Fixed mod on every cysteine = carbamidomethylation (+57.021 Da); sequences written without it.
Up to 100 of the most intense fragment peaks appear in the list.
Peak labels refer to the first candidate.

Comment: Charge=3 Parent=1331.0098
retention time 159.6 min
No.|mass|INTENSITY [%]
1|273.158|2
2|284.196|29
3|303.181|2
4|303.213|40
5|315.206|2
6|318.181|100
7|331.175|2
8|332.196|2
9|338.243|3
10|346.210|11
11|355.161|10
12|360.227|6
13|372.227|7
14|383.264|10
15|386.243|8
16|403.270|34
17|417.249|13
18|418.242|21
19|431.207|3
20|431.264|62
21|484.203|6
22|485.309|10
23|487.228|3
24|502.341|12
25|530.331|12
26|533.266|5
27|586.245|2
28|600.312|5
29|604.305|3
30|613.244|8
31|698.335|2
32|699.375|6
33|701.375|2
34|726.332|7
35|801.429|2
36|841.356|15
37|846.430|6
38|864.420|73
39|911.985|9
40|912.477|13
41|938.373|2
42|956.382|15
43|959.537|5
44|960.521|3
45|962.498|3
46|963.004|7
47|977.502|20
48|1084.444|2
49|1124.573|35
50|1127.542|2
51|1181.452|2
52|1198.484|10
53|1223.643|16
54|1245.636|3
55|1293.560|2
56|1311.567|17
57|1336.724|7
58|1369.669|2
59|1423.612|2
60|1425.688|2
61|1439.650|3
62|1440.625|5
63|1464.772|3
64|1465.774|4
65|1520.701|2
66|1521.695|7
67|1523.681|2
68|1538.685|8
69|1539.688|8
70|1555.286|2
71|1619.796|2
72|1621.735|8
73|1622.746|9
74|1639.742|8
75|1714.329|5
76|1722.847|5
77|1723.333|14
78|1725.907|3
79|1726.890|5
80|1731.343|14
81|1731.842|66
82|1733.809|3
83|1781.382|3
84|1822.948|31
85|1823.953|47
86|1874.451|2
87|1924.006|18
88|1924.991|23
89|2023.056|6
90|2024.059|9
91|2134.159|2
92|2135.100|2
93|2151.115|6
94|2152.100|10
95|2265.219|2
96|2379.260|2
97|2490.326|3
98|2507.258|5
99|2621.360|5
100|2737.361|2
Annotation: 303.213 is y2 +KR, 418.242 is y3 +D, 533.266 is y4 +D, 604.305 is y5 +A, 864.420 is y7 +PY, 977.502 is y8 +L, 1124.573 is y9 +F, 1223.643 is y10 +V, 1336.724 is y11 +L, 1464.772 is y12 +Q, 1725.907 is y15 +GGF, 1822.948 is y16 +P, 911.985 is y16 2+, 1924.006 is y17 +T, 962.498 is y17 2+, 2023.056 is y18 +V, 2151.115 is y19 +Q, 2621.360 is y23, 1731.343 is y30 2+, 318.181 is b3 +FVA, 431.264 is b4 +L, 530.331 is b5 +V, 1722.847 is y30-NH3 2+, 403.270 is a4, 502.341 is a5, 284.196 is VAL internal, 355.161 is PQE internal, 360.227 is LVF internal, 383.264 is VALV internal, 484.203 is PQEE internal, 487.228 is PGGFQ internal, 600.312 is PGGFQL internal, 613.244 is PQEEE internal, 726.332 is PQEEEL internal, 1465.774 is y12 isotope, 1823.953 is y16 isotope, 2024.059 is y18 isotope
Matches:
#1 FVALVPQEEELDDQNIQVTPGGFQLVFLPYADDKR, probability 99%
Mods: none
Precursor mass error: +0.6 ppm
Explained intensity: 63%
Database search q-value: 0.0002
From protein: X-ray repair cross-complementing protein 6 (Xrcc6, P23475)
Location: 408-442
Protein's organism: Mus musculus
Cleavage: one end was not made by the enzyme
Order not fixed by the main ion series: F1-A3, P6-D12, D13-I16, G21-F23, P29-Y30, K34-R35

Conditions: Sample organism: Mus musculus. Recorded for this sample: strain: Pkd1 flox/flox; Pax8rtTA; TetOCre; material: primary kidney cell culture; extract: anti-Anks3 immunoprecipitate, 75 kDa gel band. enzyme=trypsin. Mass spectrometer: Q Exactive Plus.